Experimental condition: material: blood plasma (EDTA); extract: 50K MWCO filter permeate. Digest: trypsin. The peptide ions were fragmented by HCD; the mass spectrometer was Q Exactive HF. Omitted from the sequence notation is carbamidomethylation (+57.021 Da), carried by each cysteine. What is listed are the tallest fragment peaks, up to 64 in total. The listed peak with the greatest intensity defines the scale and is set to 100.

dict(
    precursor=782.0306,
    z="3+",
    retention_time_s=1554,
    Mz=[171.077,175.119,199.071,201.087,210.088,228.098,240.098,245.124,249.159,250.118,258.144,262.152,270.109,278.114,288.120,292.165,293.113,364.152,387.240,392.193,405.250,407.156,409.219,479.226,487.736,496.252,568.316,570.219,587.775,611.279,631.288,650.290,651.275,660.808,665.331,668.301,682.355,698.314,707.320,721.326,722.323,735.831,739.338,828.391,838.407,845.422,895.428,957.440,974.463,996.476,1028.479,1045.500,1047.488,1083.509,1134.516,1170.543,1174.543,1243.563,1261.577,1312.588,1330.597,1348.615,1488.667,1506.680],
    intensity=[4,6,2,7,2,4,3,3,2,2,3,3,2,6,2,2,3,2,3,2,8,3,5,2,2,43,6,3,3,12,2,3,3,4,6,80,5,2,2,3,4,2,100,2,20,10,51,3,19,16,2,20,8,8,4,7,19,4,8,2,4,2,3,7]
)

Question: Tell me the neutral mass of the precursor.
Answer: 2343.070 Da, the result of (m/z minus 1.00728) times 3.

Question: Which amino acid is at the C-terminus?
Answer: Arginine, R.

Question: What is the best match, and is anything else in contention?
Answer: KYIYNYEAESSTGVAGDSFSR (prob. 99%)

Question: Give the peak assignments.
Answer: {"y7": 739.338, "y6": 668.301, "y9": 895.428, "y4": 496.252, "y8": 838.407, "b8": 1045.500, "b9": 1174.543, "b7": 974.463, "y10": 996.476, "y5": 611.279, "b6": 845.422, "b10": 1261.577, "y11": 1083.509, "b3": 405.250, "b13": 1506.680, "y12": 1170.543, "int. EA": 201.087, "b5-NH3": 665.331, "y1": 175.119, "b4": 568.316, "int. YN": 278.114, "b5": 682.355, "y3": 409.219, "b10-H2O": 1243.563, "b11-H2O": 1330.597, "y7-H2O": 721.326, "int. NYE": 407.156, "y2": 262.152, "int. YE": 293.113, "b9++": 587.775, "b7-NH3": 957.440, "y13++": 650.290, "y6-NH3": 651.275, "b13-H2O": 1488.667, "y2-NH3": 245.124, "int. TGV": 258.144, "b3-H2O": 387.240, "int. YNYE": 570.219, "b8-NH3": 1028.479, "b6-NH3": 828.391, "int. AES-H2O": 270.109, "int. AES": 288.120, "y4-NH3": 479.226, "b10++": 631.288, "b2": 292.165, "int. YN-CO": 250.118, "b7++": 487.736, "y3-NH3": 392.193, "b11": 1348.615, "int. YEA": 364.152}

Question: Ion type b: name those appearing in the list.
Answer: b2, b3, b4, b5, b6, b7, b8, b9, b10, b11 and b13.

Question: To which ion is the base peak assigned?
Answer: The m/z 739.338 peak is y7, meaning the last 7 residues (AGDSFSR), charge 1+.

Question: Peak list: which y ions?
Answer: y1, y2, y3, y4, y5, y6, y7, y8, y9, y10, y11, y12 and y13.

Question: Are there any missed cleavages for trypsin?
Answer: 1; cleavage was missed after K1.